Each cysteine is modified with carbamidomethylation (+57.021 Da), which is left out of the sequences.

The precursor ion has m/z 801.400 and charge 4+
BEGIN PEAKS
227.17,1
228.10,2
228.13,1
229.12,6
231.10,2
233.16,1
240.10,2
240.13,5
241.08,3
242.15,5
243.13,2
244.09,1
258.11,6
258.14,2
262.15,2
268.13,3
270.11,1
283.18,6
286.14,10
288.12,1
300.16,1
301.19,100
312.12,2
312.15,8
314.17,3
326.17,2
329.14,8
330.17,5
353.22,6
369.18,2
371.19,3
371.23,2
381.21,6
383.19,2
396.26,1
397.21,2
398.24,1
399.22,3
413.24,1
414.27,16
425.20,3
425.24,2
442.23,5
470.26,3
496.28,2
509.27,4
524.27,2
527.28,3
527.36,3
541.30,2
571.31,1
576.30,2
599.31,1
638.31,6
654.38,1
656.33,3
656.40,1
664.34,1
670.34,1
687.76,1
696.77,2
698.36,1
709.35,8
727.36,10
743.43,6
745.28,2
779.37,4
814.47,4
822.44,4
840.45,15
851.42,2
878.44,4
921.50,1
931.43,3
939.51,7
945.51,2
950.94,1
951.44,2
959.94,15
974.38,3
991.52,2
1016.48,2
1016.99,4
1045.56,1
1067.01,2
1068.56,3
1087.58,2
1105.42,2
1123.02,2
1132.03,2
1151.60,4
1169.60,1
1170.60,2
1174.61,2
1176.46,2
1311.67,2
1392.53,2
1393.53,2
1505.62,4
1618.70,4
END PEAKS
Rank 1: EGVIQEALVETIGCSGM[Oxidation]THSAAM[Oxidation]AAEILPGK - 90%
Modifications: oxidation on M17 and oxidation on M23
Formula: C134H224N36O48S3
Calculated monoisotopic mass: 3201.5356 Da
Intensity explained: 68%
Residues the ladder does not order: E1-V3, I12-T18, M23-A25, P29-K31
Fragment ions: 227.17 is internal IL | 229.12 is internal VE | 231.10 is internal ET | 240.10 is internal QE-H2O | 242.15 is internal IQ | 243.13 is internal EI | 258.11 is internal QE | 258.14 is a3 | 268.13 is b3-H2O | 283.18 is y3-H2O | 286.14 is b3 | 301.19 is y3 | 312.15 is internal VET-H2O | 314.17 is internal EAL | 329.14 is internal QEA | 330.17 is internal VET | 371.19 is internal IQE | 371.23 is a4 | 381.21 is b4-H2O | 396.26 is y4-H2O | 398.24 is internal GVIQ | 399.22 is b4 | 413.24 is internal EALV | 414.27 is y4 | 442.23 is internal IQEA | 470.26 is internal VIQE | 509.27 is b5-H2O | 527.28 is b5 | 527.36 is y5 | 638.31 is b6-H2O | 656.33 is b6 | 656.40 is y6 | 709.35 is b7-H2O | 727.36 is b7 | 822.44 is b8-H2O | 840.45 is b8 | 921.50 is b9-H2O | 939.51 is b9 | 945.51 is y9 | 1068.56 is b10 | 1087.58 is y11 | 1151.60 is b11-H2O | 1169.60 is b11 | 1170.60 is b11 M+1 | 1174.61 is y12 | 1311.67 is y13

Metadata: The enzyme used for digestion was trypsin. The peptide ions were fragmented by HCD; the mass spectrometer was Q Exactive.